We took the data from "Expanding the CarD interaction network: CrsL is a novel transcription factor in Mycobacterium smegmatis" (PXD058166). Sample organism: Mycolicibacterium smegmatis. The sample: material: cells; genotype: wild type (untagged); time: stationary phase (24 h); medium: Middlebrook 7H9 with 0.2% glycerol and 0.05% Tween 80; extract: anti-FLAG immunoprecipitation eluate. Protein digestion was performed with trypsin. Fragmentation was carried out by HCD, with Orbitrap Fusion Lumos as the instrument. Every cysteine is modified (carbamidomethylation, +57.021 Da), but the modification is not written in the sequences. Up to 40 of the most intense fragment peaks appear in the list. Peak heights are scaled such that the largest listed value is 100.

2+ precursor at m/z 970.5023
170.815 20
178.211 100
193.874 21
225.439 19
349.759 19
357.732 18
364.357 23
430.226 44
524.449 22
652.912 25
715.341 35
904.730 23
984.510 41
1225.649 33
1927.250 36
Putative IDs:
1. CLDAALALQPIWSAPADK, 60%
Observed mass: 1938.990 Da
Fragment ions: {"y4": 430.226, "y9": 984.510, "b7": 715.341, "y11": 1225.649}